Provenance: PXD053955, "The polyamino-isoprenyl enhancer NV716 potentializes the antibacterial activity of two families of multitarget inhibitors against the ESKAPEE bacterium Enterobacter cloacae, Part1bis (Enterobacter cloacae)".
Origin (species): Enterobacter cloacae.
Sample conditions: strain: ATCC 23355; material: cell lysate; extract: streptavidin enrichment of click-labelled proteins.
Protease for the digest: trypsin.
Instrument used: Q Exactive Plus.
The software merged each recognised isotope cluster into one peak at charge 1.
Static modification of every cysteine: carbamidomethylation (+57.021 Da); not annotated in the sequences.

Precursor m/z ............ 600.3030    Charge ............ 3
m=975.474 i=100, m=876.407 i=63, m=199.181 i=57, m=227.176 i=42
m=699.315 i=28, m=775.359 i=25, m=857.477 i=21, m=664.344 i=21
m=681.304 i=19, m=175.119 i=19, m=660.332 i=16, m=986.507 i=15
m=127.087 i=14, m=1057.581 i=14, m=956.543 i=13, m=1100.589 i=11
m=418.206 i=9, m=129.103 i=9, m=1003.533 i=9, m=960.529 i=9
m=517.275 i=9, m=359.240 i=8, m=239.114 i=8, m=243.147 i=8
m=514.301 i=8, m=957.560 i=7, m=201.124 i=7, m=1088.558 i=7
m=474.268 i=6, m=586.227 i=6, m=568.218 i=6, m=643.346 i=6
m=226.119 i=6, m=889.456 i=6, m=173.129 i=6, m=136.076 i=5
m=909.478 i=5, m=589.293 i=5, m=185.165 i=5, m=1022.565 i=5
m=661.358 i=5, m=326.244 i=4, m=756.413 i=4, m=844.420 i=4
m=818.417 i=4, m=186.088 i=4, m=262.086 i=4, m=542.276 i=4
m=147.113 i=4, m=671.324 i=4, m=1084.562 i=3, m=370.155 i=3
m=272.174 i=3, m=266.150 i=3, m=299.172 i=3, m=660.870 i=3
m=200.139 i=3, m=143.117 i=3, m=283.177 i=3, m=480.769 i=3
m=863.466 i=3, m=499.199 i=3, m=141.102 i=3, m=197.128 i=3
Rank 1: no reliable match
Measured neutral mass: 1797.887 Da